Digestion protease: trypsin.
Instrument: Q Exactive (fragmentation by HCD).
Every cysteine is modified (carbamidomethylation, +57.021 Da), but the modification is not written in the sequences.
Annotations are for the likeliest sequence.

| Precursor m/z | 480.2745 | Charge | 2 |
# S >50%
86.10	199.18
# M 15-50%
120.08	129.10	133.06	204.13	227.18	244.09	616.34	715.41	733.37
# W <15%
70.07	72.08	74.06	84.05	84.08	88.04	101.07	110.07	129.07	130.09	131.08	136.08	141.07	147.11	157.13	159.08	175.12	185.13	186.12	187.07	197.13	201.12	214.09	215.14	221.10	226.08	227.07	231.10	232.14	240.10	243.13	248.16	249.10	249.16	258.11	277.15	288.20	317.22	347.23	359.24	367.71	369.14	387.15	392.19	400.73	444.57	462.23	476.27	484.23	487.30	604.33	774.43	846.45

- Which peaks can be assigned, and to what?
  147.11 → y1
248.16 → y2
347.23 → y3
476.27 → y4
604.33 → y5
733.37 → y6
846.45 → y7
227.18 → b2
129.10 → y1-H2O
130.09 → y1-NH3
199.18 → a2
201.12 → int. VT
215.14 → int. LE-CO
240.10 → int. EQ-H2O
243.13 → int. LE
258.11 → int. EQ
369.14 → int. EQE-H2O
387.15 → int. EQE
72.08 → imm. V
74.06 → imm. T
84.05 → imm. E-H2O
84.08 → imm. K-NH3
86.10 → imm. L/I
101.07 → imm. Q

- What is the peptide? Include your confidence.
  1. LLEQEVTK | 99%
Probably co-isolated: DQVEQALR, 2+, precursor 479.75. Ions: y1 175.12, b2 244.09, y2 288.20, y3 359.24, y4 487.30, y5 616.34, y6 715.41